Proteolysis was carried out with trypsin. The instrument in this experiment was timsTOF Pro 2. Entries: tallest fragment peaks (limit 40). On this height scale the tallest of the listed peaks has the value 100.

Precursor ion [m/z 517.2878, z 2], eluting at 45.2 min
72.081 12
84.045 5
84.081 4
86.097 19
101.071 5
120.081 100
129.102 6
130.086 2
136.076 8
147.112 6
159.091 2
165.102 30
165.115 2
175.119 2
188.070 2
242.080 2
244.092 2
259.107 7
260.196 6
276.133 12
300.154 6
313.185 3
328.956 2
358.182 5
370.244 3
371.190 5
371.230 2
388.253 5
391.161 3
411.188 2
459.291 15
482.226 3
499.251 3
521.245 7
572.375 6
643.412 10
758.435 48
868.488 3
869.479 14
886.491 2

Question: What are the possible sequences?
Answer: {"FQDALAQLK": 0.99}

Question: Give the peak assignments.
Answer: Imm-Q-NH3 = 84.05, Imm-K-NH3 = 84.08, Imm-L/I = 86.10, Imm-Q = 101.07, Imm-F = 120.08, y1-H2O = 129.10, y1-NH3 = 130.09, y1 = 147.11, QD internal = 244.09, b2-NH3 = 259.11, y2 = 260.20, b2 = 276.13, DAL internal = 300.15, LAQ internal = 313.19, y3-H2O = 370.24, DALA internal = 371.19, y3-NH3 = 371.23, y3 = 388.25, b3 = 391.16, y4 = 459.29, y5 = 572.38, y6 = 643.41, y7 = 758.44, y8-H2O = 868.49, y8 = 886.49

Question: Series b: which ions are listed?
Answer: b2 and b3.